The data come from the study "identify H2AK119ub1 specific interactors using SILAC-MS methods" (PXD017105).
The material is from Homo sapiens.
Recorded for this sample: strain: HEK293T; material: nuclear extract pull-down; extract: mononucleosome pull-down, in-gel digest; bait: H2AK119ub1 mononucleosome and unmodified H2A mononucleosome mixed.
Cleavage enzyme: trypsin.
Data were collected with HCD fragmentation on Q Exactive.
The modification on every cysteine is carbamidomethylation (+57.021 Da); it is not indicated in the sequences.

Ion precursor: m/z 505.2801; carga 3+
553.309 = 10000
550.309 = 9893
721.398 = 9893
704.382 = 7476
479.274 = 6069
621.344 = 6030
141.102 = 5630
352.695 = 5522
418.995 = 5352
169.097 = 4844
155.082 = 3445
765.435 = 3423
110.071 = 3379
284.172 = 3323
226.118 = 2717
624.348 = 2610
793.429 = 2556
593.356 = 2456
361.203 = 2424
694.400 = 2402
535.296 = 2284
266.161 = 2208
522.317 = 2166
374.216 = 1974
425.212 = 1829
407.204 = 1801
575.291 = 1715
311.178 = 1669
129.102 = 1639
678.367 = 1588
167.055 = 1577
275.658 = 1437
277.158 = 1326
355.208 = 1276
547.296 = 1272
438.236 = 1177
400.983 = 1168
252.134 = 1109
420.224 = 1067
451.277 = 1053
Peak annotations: y2 +HK = 284.172 | y3 +A = 355.208 | y5 +PT = 553.309 | y5^2+ = 277.158 | y6 +A = 624.348 | y7 +P = 721.398 | y7^2+ = 361.203 | b3 +[Delta:H(2)C(2)]-RGA = 311.178 | b5 +PA = 479.274 | b6 +A = 550.309 | b6^2+ = 275.658 | b7 +A = 621.344 | b9 +TA = 793.429 | y1-H2O = 129.102 | y2-H2O = 266.161 | y5-H2O = 535.296 | y9-H2O^2+ = 438.236 | b8-H2O = 704.382 | b8-H2O^2+ = 352.695 | a5 = 451.277 | a6 = 522.317 | a9 = 765.435 | internal AP-CO = 141.102 | internal AP = 169.097 | internal GAP = 226.118 | internal PTAH = 407.204 | internal PAPTAH = 575.291 | Imm-H = 110.071
Sequences that fit:
* [Delta:H(2)C(2)]-RGAPAAATAPAPTAHK (confidence 75%)